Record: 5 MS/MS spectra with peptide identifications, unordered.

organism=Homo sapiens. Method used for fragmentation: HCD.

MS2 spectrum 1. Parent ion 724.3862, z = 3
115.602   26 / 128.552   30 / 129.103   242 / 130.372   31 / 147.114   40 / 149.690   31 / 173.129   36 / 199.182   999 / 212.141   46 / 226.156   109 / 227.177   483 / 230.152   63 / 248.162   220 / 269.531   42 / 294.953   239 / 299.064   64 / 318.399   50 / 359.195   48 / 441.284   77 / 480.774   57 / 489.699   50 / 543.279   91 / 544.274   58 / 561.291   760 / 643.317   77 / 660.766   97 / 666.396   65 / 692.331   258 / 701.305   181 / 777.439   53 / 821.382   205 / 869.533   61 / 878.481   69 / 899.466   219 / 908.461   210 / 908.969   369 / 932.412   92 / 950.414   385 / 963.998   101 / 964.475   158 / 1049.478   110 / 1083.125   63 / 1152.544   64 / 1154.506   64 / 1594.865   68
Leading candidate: [Acetyl]-LRLRSKGPATVEEMPSETK, probability 90%
Modifications: acetylation on the N-terminus; Chemical formula: C92H159N27O31S; Error: -2.2 ppm; Explained intensity: 37%
Explained peaks:
y5 561.29
y8 950.41
y6 692.33
y1-H2O 129.10
y2 248.16
y7 821.38
y9 1049.48
y8-H2O 932.41
y5-H2O 543.28
y2-H2O 230.15
y3-H2O 359.20
y1 147.11

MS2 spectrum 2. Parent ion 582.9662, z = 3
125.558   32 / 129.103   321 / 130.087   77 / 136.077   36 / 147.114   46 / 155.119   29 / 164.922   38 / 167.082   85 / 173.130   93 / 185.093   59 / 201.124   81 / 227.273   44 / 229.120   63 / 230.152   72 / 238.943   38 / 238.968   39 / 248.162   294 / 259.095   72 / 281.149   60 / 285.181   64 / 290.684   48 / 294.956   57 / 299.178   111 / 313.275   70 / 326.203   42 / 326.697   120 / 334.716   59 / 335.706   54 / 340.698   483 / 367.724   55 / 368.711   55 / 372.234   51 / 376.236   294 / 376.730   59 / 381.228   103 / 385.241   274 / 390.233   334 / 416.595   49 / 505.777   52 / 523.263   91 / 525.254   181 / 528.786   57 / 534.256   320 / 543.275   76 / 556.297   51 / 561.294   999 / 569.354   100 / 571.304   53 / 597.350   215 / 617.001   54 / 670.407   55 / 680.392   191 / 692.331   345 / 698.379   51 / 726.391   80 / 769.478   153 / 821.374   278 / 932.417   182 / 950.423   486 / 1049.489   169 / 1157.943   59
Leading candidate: RSKGPATVEEMPSETK, probability 99%
Modifications: none; Chemical formula: C72H123N21O27S; Error: +8.6 ppm; Explained intensity: 67%
Explained peaks:
y5 561.29
y8 950.42
b7-H2O^2 340.70
y6 692.33
b8-H2O^2 390.23
y1-H2O 129.10
y2 248.16
y7 821.37
b6 597.35
b7-H2O 680.39
y8-H2O 932.42
y9^2 525.25
y9 1049.49
b6^2 299.18
a6 569.35
TV-CO internal 173.13
PS-H2O internal 167.08
TV internal 201.12
y1-NH3 130.09
y5-H2O 543.28
y2-H2O 230.15
EE internal 259.10
VE internal 229.12
y5^2 281.15
PS internal 185.09
b3 372.23
y1 147.11

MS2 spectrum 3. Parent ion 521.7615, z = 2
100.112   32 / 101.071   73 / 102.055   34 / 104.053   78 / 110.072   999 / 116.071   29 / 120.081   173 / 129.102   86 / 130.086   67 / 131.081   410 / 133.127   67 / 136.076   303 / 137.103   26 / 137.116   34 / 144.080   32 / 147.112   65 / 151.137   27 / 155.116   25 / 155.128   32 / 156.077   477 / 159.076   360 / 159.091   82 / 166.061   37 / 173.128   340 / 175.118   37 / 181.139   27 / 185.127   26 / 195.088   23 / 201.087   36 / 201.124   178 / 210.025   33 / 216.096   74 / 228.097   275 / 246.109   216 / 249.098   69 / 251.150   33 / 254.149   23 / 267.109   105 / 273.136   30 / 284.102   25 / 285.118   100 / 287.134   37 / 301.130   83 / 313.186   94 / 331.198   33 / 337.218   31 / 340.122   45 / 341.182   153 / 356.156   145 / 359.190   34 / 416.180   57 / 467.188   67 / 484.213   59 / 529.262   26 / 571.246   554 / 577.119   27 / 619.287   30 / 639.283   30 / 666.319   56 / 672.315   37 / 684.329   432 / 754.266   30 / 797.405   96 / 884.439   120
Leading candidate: SASLISQAEH, probability 99%
Modifications: none; Chemical formula: C43H71N13O17; Error: -0.6 ppm; Explained intensity: 73%
Explained peaks:
H immonium 110.07
y5 571.25
y1 156.08
y6 684.33
a2 131.08
b2 159.08
SL-CO internal 173.13
b3-H2O 228.10
b3 246.11
SL internal 201.12
b4-H2O 341.18
y3 356.16
y8 884.44
y2-H2O 267.11
y2 285.12
y7 797.41
SQ internal 216.10
Q immonium 101.07
y4-NH3 467.19
y4 484.21
y6-H2O 666.32
SQA internal 287.13
AE internal 201.09
E immonium 102.06
b4 359.19
a4 331.20

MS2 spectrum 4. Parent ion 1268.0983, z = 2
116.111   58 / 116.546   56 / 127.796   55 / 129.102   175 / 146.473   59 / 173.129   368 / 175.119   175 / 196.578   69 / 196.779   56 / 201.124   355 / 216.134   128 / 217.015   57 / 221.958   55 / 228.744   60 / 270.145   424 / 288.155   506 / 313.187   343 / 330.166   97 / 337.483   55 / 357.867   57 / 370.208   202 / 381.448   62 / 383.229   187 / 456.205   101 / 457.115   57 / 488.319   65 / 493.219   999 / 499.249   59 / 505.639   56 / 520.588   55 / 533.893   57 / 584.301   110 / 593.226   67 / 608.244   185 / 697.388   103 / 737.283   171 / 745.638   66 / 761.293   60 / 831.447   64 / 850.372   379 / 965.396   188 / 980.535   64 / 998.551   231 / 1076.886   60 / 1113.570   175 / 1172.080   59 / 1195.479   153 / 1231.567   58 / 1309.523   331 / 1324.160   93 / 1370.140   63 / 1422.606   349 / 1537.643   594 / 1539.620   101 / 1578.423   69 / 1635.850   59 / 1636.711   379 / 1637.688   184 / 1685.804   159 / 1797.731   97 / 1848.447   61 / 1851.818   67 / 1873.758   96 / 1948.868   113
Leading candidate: SLSIEGPSKVDINTEDLEDGTC[Carbamidomethyl]R, probability 99%
Modifications: carbamidomethylation on C22; Chemical formula: C103H171N29O43S; Error: +0.6 ppm; Explained intensity: 72%
Explained peaks:
y4 493.22
y13 1537.64
b3 288.16
b3-H2O 270.15
y7 850.37
y14 1636.71
a2 173.13
b2 201.12
y12 1422.61
PSK internal 313.19
y11 1309.52
b10 998.55
GPSK internal 370.21
y8 965.40
b4-H2O 383.23
y5 608.24
y1 175.12
b11 1113.57
y6 737.28
b16 1685.80
y10 1195.48
SK internal 216.13
y17 1948.87
SIE internal 330.17
y16 1851.82
b10-H2O 980.54

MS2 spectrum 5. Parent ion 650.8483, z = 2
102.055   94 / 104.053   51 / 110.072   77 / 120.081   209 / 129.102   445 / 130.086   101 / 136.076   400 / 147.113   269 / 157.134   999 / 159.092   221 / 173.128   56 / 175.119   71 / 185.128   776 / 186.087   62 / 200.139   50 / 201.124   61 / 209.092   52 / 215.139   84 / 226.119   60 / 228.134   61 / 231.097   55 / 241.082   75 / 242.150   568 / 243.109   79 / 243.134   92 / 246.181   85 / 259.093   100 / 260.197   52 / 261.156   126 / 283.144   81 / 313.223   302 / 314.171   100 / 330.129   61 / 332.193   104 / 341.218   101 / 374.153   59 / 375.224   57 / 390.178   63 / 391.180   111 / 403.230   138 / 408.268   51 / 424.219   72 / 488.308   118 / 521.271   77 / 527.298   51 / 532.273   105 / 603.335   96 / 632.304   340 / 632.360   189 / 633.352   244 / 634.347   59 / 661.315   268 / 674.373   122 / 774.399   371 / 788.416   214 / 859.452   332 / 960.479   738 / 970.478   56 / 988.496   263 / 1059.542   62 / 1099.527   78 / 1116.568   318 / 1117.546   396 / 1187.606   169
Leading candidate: IAGVWLEEAGQK, probability 99%
Modifications: none; Chemical formula: C59H93N15O18; Error: -0.2 ppm; Explained intensity: 60%
Explained peaks:
a2 157.13
b2 185.13
y8 960.48
b3 242.15
y1-H2O 129.10
y7 774.40
y10 1116.57
a4 313.22
y1 147.11
y6 661.32
W immonium 159.09
y11 1187.61
y4 403.23
y5 532.27
y3 332.19
b4 341.22
y1-NH3 130.09
EE internal 259.09
E immonium 102.06
LE internal 243.13
LE-CO internal 215.14
y9-H2O^2 521.27
EE-H2O internal 241.08
GQ internal 186.09
y9 1059.54
AGV internal 228.13
EEA internal 330.13
EE-CO internal 231.10
b5 527.30